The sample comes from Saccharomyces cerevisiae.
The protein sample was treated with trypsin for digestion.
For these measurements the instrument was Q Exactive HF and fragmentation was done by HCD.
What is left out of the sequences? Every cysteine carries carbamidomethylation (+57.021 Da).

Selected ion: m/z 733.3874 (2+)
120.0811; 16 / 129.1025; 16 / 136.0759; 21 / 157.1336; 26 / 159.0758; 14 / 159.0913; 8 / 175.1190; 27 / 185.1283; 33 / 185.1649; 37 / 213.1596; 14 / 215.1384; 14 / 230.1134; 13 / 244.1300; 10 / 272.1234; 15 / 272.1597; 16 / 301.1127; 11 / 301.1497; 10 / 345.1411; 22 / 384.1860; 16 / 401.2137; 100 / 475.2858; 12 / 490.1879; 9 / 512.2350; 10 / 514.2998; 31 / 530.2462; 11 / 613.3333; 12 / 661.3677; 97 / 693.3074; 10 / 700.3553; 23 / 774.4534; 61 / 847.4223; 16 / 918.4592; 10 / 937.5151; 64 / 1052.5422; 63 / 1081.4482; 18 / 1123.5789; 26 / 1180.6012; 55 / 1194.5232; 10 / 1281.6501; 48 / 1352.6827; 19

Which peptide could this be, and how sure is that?
IATGADYIFIPER
P(correct): 99%

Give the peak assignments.
120.0811 = imm(F), 136.0759 = imm(Y), 157.1336 = a2, 159.0758 = internal TG, 175.1190 = y1, 185.1283 = b2, 230.1134 = internal ATG, 301.1497 = internal ATGA, 345.1411 = internal TGAD, 384.1860 = y3-NH3, 401.2137 = y3, 514.2998 = y4, 661.3677 = y5, 774.4534 = y6, 937.5151 = y7, 1052.5422 = y8, 1123.5789 = y9, 1180.6012 = y10, 1281.6501 = y11, 1352.6827 = y12

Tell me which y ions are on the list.
y1, y3, y4, y5, y6, y7, y8, y9, y10, y11 and y12.